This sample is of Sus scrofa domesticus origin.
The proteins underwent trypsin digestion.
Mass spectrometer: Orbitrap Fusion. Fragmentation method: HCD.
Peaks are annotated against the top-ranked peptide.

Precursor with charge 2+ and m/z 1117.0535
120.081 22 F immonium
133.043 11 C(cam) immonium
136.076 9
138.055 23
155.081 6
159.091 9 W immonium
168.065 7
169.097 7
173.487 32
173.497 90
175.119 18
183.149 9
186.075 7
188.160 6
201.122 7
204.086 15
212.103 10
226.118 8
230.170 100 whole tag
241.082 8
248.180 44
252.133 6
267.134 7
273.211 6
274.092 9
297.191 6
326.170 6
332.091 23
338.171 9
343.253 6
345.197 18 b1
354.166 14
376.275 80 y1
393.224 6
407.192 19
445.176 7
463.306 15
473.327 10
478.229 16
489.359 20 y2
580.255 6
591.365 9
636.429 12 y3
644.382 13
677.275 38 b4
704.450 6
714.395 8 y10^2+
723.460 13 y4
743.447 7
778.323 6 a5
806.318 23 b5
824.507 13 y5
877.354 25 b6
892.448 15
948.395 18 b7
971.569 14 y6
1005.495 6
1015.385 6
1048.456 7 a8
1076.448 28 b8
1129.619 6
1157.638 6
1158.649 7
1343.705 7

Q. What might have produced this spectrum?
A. {"[+229.1629]-DC[+57.0215]GDEAAQWFTSFLK[+229.1629]": "99%"}

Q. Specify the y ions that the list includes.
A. y1, y2, y3, y4, y5, y6 and y10.

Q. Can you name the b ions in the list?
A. b1, b4, b5, b6, b7 and b8.